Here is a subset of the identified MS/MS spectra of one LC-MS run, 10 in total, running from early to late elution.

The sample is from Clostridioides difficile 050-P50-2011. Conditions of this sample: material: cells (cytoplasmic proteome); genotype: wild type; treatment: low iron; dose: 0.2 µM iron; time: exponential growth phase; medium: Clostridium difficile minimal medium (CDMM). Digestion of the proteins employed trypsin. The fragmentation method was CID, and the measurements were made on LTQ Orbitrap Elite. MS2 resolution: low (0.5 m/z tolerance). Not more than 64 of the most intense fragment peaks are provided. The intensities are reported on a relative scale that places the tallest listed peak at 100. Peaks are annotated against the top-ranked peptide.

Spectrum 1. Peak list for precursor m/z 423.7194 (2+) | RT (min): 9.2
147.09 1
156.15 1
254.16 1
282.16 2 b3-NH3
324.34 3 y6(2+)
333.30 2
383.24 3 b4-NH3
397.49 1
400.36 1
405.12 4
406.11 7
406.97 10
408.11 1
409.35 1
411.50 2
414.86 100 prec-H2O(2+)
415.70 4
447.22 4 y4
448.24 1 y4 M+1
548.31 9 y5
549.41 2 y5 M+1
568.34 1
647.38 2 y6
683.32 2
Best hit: QAVTNADK - 0.99
Intensity explained: 76%

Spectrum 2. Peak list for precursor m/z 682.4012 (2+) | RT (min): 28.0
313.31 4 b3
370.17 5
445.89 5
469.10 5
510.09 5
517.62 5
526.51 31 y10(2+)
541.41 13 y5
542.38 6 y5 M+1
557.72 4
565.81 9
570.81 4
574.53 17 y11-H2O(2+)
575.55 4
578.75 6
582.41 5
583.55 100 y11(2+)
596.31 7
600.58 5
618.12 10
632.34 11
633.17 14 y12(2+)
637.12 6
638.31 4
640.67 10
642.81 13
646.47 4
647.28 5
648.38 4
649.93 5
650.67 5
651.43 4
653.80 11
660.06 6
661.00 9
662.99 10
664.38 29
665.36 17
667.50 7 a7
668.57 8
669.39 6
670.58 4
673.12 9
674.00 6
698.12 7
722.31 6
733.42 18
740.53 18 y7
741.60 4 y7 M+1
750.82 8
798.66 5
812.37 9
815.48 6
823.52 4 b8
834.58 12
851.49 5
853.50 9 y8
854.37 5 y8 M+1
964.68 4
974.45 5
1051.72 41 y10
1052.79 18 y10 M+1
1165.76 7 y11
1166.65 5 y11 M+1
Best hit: VVNPTLAKPAPEK - 0.99
Intensity explained: 46%

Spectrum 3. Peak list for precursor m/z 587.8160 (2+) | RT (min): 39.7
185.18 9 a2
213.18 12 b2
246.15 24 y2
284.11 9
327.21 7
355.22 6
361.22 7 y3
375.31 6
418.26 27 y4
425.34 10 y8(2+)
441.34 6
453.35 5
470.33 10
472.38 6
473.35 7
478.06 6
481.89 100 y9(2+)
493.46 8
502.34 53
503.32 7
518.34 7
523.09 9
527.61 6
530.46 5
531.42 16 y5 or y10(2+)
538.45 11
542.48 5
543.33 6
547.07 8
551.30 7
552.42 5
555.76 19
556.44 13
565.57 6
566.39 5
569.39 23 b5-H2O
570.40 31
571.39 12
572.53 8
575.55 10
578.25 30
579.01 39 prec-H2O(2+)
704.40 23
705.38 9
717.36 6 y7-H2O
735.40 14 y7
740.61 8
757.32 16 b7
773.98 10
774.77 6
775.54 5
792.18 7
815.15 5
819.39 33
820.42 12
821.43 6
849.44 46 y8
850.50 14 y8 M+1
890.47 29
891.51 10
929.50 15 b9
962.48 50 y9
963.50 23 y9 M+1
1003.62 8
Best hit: IVINM[Oxidation]GIGDAR - 0.99
Intensity explained: 47%

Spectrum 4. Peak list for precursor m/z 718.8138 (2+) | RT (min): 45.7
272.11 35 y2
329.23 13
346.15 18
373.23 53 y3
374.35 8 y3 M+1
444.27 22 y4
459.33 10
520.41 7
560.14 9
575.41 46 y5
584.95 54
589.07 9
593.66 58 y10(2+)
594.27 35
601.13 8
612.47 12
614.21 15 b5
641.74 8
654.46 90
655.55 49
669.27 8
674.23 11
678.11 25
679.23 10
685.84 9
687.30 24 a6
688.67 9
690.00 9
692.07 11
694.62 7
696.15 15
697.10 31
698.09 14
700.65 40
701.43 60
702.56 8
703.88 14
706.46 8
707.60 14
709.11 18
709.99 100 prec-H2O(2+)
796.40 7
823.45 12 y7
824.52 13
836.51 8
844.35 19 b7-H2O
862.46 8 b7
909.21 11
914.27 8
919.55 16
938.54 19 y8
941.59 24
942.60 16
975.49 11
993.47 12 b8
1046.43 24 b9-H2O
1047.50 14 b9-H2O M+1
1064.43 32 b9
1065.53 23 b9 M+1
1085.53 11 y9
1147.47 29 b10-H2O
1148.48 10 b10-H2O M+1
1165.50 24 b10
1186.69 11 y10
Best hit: SYTM[Oxidation]DTFMATPR - 0.99
Intensity explained: 45%

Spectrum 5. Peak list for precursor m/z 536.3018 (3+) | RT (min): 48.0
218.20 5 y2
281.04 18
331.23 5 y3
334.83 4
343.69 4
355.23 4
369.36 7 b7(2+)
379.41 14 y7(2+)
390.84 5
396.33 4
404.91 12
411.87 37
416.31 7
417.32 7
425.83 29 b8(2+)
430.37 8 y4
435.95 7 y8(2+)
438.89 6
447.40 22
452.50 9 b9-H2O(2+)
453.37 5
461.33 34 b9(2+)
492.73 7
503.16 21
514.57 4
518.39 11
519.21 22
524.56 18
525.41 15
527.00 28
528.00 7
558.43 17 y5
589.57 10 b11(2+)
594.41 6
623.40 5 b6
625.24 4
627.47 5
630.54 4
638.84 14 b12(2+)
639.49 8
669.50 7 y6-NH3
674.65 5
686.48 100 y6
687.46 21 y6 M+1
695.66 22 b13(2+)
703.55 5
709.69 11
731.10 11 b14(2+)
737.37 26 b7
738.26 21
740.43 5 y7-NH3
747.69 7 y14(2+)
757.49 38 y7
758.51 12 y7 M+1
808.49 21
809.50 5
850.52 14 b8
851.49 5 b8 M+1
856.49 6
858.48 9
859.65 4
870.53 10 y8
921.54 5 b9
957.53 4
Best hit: ISDHAVNIAQQVIAK - 0.99
Intensity explained: 54%

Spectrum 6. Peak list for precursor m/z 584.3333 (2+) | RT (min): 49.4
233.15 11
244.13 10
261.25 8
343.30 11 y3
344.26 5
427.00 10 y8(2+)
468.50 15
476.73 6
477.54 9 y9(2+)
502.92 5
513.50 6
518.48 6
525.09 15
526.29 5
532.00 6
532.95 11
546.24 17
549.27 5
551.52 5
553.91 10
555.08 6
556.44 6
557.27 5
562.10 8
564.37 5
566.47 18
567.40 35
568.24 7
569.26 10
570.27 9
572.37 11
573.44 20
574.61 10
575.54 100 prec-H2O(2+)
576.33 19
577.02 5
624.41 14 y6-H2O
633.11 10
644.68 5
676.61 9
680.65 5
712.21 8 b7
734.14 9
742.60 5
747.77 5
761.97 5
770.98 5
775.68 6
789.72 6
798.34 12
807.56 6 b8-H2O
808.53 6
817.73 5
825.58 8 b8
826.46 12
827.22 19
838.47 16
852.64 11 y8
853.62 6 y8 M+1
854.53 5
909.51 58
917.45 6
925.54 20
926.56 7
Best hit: VDTPIEGIPVK - 0.95
Intensity explained: 25%

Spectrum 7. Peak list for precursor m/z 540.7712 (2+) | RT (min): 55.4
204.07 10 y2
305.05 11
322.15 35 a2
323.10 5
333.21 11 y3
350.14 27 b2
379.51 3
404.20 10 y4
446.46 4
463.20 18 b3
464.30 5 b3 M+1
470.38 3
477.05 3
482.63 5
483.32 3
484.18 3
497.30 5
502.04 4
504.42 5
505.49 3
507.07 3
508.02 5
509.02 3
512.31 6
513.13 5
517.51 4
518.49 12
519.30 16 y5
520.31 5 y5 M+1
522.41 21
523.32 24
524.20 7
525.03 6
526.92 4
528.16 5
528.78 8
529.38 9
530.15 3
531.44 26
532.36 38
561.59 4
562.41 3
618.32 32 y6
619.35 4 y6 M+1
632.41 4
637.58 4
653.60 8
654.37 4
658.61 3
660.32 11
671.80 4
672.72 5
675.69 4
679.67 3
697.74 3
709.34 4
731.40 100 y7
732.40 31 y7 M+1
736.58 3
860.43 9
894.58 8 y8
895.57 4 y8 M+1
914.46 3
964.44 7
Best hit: WYLVDAEGK - 0.99
Intensity explained: 48%

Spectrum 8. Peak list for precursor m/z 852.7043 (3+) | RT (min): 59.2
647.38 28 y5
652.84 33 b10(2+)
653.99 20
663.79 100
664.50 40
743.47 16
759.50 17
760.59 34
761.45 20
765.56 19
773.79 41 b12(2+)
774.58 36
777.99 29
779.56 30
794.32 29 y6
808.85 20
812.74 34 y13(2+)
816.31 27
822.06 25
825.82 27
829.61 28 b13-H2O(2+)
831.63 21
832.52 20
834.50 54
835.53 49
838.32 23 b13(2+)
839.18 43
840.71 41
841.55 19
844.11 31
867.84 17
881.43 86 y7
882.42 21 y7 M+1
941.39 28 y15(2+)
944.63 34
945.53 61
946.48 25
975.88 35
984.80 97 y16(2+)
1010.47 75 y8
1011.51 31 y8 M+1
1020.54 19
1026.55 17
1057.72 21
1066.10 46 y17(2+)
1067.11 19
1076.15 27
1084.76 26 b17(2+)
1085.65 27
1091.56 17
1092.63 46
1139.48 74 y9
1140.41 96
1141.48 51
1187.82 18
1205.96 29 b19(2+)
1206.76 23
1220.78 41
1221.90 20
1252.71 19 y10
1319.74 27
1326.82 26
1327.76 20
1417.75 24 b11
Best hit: YDFYSEQKQDLEESM[Oxidation]EEIEK - 0.99
Intensity explained: 35%

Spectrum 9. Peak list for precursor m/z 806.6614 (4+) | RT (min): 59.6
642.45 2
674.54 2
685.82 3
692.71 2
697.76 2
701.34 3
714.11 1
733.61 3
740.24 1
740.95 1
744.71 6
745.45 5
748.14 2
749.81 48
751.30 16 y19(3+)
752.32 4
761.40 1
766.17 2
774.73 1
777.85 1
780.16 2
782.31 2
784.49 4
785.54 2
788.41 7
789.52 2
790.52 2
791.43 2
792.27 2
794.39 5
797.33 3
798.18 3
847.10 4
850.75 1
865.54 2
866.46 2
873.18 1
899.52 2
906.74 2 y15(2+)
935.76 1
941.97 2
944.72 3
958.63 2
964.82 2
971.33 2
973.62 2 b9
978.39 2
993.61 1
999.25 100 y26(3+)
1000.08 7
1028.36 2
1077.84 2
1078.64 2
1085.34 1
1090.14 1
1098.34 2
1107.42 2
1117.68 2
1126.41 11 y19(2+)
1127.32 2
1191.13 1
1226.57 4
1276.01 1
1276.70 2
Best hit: TQPM[Oxidation]SIVAEPVNEDYSNYKKPSIELLNK - 0.90
Intensity explained: 42%

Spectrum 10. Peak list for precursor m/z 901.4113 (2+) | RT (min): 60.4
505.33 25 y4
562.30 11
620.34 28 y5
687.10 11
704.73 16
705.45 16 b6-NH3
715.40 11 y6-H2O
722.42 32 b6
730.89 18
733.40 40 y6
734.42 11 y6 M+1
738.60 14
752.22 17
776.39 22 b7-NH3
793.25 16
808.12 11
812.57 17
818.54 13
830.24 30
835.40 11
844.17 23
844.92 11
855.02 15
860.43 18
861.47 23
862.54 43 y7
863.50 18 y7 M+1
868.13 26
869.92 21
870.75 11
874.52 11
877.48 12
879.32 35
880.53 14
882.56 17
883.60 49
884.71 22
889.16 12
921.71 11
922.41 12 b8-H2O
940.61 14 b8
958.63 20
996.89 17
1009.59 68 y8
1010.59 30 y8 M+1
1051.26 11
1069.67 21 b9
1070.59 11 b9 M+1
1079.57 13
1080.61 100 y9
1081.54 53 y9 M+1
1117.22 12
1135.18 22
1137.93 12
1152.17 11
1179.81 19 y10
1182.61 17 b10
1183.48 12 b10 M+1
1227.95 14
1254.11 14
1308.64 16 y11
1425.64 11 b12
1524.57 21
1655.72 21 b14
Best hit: NYSEEVAFEIDQETK - 0.99
Intensity explained: 49%